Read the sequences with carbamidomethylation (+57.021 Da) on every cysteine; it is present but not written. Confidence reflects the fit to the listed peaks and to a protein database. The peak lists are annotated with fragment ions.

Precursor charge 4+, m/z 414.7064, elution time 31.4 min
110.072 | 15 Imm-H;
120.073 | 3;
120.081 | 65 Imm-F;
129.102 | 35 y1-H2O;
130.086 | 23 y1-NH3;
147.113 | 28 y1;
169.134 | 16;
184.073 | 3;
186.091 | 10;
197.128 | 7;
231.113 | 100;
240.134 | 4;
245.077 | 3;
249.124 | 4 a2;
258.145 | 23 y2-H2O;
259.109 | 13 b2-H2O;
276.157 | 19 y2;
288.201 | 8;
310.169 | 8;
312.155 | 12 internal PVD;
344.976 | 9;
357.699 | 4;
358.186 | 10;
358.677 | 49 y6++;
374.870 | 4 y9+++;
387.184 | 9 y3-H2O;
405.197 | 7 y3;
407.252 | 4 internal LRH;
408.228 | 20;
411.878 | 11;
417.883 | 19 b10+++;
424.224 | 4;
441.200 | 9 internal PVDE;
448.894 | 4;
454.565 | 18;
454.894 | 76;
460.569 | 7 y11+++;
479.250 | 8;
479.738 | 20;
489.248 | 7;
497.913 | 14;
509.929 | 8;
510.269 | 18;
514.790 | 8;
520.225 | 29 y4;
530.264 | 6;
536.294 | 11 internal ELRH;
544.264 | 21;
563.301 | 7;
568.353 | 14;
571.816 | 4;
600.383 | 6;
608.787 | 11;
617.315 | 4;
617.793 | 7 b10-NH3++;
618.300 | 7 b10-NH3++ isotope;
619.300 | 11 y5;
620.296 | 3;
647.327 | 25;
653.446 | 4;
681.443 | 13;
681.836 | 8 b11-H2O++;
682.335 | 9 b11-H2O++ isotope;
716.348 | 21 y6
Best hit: EFQELRHPVDEEK
Match confidence: secure, 99%
Modified residues: none
Molecular formula: C72H110N20O25
Precursor mass error: +0.8 ppm
Intensity explained: 46%
Order taken from the database: E1-F2, Q3-E4, L5-H7

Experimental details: This sample is of Homo sapiens origin. Protein cleavage by trypsin. Dissociation method: HCD.